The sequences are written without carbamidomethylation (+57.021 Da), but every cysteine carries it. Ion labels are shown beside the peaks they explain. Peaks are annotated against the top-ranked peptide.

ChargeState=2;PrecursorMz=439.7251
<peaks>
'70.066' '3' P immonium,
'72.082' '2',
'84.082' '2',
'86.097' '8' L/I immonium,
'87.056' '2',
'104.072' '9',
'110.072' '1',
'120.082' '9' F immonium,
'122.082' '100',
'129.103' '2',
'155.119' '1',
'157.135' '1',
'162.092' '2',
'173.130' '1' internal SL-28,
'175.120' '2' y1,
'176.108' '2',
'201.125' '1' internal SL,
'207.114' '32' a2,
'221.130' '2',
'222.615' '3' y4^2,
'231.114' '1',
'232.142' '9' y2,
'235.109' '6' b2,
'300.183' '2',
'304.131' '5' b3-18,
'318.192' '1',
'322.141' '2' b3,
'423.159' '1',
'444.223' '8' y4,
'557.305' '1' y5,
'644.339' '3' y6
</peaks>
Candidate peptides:
* SFSLPDGR, probability 98%
Elemental formula: C38H59N11O13
Mass error: +7.1 ppm
Share of listed intensity explained: 42%
Bonds covered: 5 of 7
Protein: Cuticle protein, putative (IscW_ISCW017293, B7PA51)
Residues: 118-125
Organism: Ixodes scapularis
Measured neutral mass: 877.436 Da
Order not shown by the fragments: S1-F2, P5-D6

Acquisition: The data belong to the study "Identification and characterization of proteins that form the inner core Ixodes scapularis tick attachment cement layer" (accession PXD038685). Species in the dataset: Ixodes scapularis and Oryctolagus cuniculus. The sample: extract: urea protein extract, trypsin digest. Digestion: trypsin. For these measurements the instrument was Q Exactive HF.